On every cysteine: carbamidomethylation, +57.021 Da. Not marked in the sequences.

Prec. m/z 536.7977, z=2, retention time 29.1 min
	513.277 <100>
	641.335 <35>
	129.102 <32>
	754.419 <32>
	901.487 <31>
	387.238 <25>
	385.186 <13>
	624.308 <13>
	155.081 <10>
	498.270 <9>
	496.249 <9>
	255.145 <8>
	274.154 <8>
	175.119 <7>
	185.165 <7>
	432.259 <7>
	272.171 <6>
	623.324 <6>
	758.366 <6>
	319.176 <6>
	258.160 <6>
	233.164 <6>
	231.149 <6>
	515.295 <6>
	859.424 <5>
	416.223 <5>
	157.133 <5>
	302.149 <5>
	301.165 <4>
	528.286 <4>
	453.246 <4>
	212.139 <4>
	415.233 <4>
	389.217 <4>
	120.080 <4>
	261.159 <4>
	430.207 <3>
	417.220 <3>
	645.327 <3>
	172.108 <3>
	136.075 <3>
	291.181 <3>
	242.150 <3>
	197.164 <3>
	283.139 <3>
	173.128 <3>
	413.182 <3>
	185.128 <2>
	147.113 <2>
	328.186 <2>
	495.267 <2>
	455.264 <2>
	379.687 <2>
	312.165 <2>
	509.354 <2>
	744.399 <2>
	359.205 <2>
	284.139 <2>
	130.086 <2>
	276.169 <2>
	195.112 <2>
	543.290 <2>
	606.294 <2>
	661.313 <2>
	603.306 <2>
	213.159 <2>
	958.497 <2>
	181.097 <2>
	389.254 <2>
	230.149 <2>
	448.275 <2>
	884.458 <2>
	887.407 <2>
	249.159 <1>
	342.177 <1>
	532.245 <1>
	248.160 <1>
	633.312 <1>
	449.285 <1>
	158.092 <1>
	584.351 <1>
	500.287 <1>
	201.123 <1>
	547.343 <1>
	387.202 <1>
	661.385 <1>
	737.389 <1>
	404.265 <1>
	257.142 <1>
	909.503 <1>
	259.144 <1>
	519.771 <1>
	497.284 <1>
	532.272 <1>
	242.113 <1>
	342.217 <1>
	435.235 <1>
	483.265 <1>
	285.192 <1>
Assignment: (carb)-KFLQPGSPR (0.99)
PTMs: carbamylation on the N-terminus; Molecular formula: C48H77N15O13; Monoisotopic mass: 1071.5825 Da; Bonds covered: 8 of 8; Neutral mass: 1071.581 Da
Fragment assignments: 120.080 = Imm-F, 155.081 = internal-PG, 158.092 = y1-NH3+, 172.108 = b1+, 175.119 = y1+, 233.164 = internal-FL-CO, 242.113 = internal-PGS, 242.150 = internal-LQ, 255.145 = y2-NH3+, 257.142 = y5++, 261.159 = internal-FL, 272.171 = y2+, 283.139 = internal-QPG, 291.181 = a2+, 301.165 = b2-H2O+, 302.149 = b2-NH3+, 312.165 = y6-H2O++, 319.176 = b2+, 342.177 = y3-NH3+, 359.205 = y3+, 389.217 = internal-FLQ, 404.265 = a3+, 415.233 = b3-NH3+, 416.223 = y4+, 432.259 = b3+, 495.267 = y5-H2O+, 496.249 = y5-NH3+, 513.277 = y5+, 528.286 = p-NH3++, 543.290 = b4-NH3+, 623.324 = y6-H2O+, 624.308 = y6-NH3+, 641.335 = y6+, 737.389 = y7-NH3+, 754.419 = y7+, 884.458 = y8-NH3+, 901.487 = y8+

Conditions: Organism(s): Homo sapiens. The sample: clinical group: histologically normal; time: fetal; material: testis; extract: basic reversed-phase peptide fractionation; method: basic reversed-phase fractionation, LTQ Orbitrap Elite; fraction: 03. Proteolytic enzyme: trypsin. The fragmentation method was HCD.